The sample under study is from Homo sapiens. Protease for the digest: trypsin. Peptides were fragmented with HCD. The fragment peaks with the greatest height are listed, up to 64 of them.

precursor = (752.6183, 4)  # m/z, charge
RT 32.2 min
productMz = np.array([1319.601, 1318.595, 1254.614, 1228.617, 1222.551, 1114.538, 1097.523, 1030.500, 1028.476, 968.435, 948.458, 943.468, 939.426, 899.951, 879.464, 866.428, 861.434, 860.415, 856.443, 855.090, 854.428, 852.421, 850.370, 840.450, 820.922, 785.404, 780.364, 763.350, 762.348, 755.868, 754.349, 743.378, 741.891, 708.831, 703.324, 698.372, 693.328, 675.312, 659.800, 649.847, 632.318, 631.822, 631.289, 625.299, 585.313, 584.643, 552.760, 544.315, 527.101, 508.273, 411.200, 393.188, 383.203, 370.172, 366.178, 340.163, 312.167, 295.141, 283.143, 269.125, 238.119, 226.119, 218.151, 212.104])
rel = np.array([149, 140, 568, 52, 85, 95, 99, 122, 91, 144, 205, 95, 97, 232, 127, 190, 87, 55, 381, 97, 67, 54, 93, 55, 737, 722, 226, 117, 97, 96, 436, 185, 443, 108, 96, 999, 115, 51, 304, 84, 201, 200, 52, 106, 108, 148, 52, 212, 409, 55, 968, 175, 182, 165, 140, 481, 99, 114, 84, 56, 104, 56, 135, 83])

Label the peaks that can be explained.
y2 +AK at 218.151; y6 at 544.315; y10 at 840.450; y15^2 at 649.847; y16^2 +P at 698.372; y17^2 +S at 741.891; y18^2 +S at 785.404; y19^2 +A at 820.922; y20^2 +A at 856.443; y21^2 +S at 899.951; y22^2 +S at 943.468; y24^2 +SS at 1030.500; y26^2 +PA at 1114.538; y26^3 at 743.378; y31^3 at 866.428; b3 +GGP at 212.104; b4 +G at 269.125; b5 +A at 340.163; b6 +A at 411.200; b10 at 693.328; b11 +S at 780.364; b13 +PA at 948.458; b6-18 at 393.188; b10-18 at 675.312; b11-18 at 762.348; a5 at 312.167; a6 at 383.203; int(PGA) at 226.119; int(GPGA) at 283.143; int(PGGAS) at 370.172

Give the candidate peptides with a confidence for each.
GGPGAAPGGASPASSSSAASSPSSGRAPGAAPSAAAK (prob. 0.99)

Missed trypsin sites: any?
The chain stayed uncut after R26, which makes 1.

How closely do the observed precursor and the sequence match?
Theoretical m/z = 752.6171, thus error = +1.7 ppm.

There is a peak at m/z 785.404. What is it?
The signal at m/z 785.404 is annotated y18^2: the last 18 residues (SSPSSGRAPGAAPSAAAK), charge 2+.

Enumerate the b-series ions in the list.
b3, b4, b5, b6, b10, b11 and b13.